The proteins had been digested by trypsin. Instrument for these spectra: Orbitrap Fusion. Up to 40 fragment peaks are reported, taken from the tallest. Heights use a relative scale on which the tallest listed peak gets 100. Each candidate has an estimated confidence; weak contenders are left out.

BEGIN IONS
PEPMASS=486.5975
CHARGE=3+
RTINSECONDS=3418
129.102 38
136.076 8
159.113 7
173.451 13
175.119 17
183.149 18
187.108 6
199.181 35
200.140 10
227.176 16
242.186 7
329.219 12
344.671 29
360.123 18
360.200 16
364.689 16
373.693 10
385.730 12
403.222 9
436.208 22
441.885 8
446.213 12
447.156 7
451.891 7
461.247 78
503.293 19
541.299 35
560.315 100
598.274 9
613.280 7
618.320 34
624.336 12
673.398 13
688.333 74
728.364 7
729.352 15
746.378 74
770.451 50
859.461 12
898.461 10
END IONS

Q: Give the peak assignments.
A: y1 +R 175.119; y3 +GQ 360.200; y4 +T 461.247; y5 +V 560.315; y6 +L 673.398; y7 +P 770.451; y7^2+ 385.730; b2 +KL 242.186; b3 +S 329.219; b5 +PD 541.299; b6 +M(+15.99) 688.333; b6^2+ 344.671; b6-64 624.336; PDM(+15.99) internal 360.123; SPDM(+15.99) internal 447.156

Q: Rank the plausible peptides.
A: KLSPDM(+15.99)PLVTGQR 99%

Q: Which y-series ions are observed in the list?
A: y1, y3, y4, y5, y6 and y7.

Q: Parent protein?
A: V-type ATP synthase alpha chain (atpA, A0AA41K8W6, Enterocloster citroniae), residues 203 to 215 (not unique: other genes encoding it, 2).

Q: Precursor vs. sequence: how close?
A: We calculate m/z 486.5975, so the error is -0.1 ppm.